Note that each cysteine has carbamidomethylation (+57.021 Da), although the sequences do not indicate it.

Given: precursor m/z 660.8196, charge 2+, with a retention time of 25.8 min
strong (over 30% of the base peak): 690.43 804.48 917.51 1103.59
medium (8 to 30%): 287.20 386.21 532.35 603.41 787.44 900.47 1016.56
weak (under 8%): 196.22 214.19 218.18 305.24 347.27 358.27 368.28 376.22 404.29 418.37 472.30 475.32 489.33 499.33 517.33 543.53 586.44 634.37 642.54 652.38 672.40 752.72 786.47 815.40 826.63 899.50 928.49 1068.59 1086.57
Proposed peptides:
1) GCSVINSAGGATAR 99%
PTMs: only the fixed ones
Backbone bonds with an ion: 10 of 13
Observed mass: 1319.625 Da
Interpreted peaks: {"804.48": "y9", "917.51": "y10", "1103.59": "y12", "690.43": "y8", "532.35": "y6", "603.41": "y7", "386.21": "b4-H2O", "1016.56": "y11", "287.20": "b3-H2O", "900.47": "y10-NH3", "787.44": "y9-NH3", "404.29": "b4", "305.24": "b3", "218.18": "b2", "475.32": "y5", "786.47": "y9-H2O", "347.27": "y3", "1086.57": "y12-NH3", "899.50": "y10-H2O", "489.33": "a5", "376.22": "a4", "499.33": "b5-H2O", "586.44": "y7-NH3", "672.40": "y8-H2O", "517.33": "b5", "418.37": "y4"}

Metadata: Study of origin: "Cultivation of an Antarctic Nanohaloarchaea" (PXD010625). Conditions of this sample: run type: fraction series; organism: Candidatus Nanohaloarchaeum antarcticus with Halorubrum lacusprofundi (enrichment co-culture); material: cells (whole cell protein extract); extract: SDS-PAGE gel slice, in-gel trypsin digest; fraction: gel slice below 52 kDa. The peptides result from digestion with trypsin. Instrument for these spectra: Orbitrap Fusion Lumos. The fragment scans are low resolution (about ±0.5 m/z).